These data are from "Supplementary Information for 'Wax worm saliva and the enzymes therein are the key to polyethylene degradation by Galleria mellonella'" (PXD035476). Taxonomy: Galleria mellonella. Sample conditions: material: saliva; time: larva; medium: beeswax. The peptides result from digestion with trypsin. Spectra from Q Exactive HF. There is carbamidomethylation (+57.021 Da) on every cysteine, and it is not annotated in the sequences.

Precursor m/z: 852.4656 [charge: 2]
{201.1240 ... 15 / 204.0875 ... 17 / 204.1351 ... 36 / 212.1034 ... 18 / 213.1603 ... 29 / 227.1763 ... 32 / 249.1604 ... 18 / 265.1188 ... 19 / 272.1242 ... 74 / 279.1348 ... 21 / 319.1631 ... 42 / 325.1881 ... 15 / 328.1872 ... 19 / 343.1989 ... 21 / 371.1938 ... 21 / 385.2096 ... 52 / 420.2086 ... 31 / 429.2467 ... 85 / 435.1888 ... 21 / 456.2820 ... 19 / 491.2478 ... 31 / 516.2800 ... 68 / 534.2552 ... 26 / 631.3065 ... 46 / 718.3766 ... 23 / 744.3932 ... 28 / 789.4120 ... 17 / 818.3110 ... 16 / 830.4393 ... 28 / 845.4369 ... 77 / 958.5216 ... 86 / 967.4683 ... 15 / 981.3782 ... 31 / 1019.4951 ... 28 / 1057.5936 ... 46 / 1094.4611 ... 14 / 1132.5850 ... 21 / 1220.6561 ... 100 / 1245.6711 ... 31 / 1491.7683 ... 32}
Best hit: IVDGVYVITLDSPNAK
Reliability: 99%
Formula: C77H126N18O25; Precursor error: +1.5 ppm; Bonds covered: 11 of 15; Taxon: Galleria mellonella; Measured neutral mass: 1702.917 Da; Residues the ladder does not order: I1-V2, P13-K16
Fragment matches: 201.1240 y2-NH3, 212.1034 int PN, 213.1603 b2, 272.1242 int VDG, 328.1872 b3, 371.1938 int VDGV, 385.2096 b4, 429.2467 y4, 435.1888 int DGVY, 516.2800 y5, 631.3065 y6, 744.3932 y7, 845.4369 y8, 958.5216 y9, 1057.5936 y10, 1220.6561 y11, 1491.7683 y14